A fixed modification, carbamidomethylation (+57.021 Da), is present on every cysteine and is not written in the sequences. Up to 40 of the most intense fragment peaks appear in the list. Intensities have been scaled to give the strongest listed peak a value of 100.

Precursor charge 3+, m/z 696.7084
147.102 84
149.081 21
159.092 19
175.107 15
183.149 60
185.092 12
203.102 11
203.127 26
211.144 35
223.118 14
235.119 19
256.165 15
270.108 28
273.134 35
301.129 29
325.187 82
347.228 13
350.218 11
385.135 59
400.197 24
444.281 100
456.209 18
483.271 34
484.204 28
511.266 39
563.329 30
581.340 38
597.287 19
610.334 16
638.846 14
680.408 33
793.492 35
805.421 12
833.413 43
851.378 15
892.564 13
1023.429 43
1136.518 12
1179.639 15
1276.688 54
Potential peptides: {"TTPINWVPGDDVIVHPSIK": "high, 99%"}
Elemental formula: C96H150N24O28
Calculated mass: 2087.1051 Da
Bonds covered: 9 of 18
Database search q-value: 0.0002
From protein: Mitochondrial peroxiredoxin PRX1 (MMYC01_202536, A0A175W8P5)
Residues: 179-197
Annotated peaks: imm. W 159.092; a2 175.107; b2-18 185.092; b2 203.102; int(PGD) 270.108; int(PIN) 325.187; y3 347.228; int(IVH) 350.218; int(PGDD) 385.135; int(NWV) 400.197; y4 444.281; int(PGDDV) 484.204; int(PINW) 511.266; y5-18 563.329; y5 581.340; int(PGDDVI) 597.287; int(PINWV) 610.334; y12^2 638.846; y6 680.408; y7 793.492; y8 892.564; y11 1179.639; y12 1276.688

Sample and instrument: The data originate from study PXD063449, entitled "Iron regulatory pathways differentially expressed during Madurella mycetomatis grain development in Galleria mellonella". The sample material stems from Madurella mycetomatis. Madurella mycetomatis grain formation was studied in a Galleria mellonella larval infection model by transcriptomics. Protein cleavage by trypsin. Acquired on Q Exactive with HCD.